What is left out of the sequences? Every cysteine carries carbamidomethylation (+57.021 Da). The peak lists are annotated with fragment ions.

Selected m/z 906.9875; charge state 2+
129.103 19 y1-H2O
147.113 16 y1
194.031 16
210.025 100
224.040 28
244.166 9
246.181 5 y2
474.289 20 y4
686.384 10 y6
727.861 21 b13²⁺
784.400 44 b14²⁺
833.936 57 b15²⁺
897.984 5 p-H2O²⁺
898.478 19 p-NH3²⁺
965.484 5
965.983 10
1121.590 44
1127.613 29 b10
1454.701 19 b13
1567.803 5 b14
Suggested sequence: KVGESLREVEPDDLVK (fairly high)
Modifications: none
Molecular formula: C78H133N21O28
Intensity explained: 56%
Backbone bonds with an ion: 5 of 15
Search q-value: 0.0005
Protein match: ATP-dependent Clp protease ATP-binding subunit ClpX (clpX, Q88KI9)
Organism: Pseudomonas putida
Order not fixed by the main ion series: K1-E10, P11-D12

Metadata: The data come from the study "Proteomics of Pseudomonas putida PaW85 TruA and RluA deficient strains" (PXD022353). Taxon: Pseudomonas putida KT2440. Recorded for this sample: strain: PaW85 (KT2440 isogenic); material: whole cells; genotype: truA deletion; medium: M9 glucose + casamino acids; time: mid-log phase. The digesting enzyme was trypsin. Tandem mass spectra were obtained on LTQ Orbitrap XL.